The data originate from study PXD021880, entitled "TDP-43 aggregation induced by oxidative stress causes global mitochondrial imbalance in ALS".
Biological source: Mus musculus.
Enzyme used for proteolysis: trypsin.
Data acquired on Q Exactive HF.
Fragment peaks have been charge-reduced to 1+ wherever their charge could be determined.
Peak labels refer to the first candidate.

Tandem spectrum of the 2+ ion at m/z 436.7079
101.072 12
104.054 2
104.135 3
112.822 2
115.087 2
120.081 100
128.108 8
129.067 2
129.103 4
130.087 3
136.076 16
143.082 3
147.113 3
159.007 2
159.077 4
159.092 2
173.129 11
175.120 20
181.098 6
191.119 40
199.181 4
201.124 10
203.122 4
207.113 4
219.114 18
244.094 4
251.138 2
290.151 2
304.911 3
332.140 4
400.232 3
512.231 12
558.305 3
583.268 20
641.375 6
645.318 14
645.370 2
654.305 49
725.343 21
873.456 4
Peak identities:
y1 +R: 175.120
y3 +YC[+71.0371]: 512.231
y4 +A: 583.268
y5 +A: 654.305
y6 +A: 725.343
b2 +FA: 219.114
b3 +A: 290.151
y2-NH3: 332.140
a2: 191.119
internal AA-CO: 115.087
internal AA: 143.082
immonium F: 120.081
immonium Y: 136.076
Proposed peptide: FAAAYC[+71.0371]R
Reliability: 0.75
Neutral mass: 871.401 Da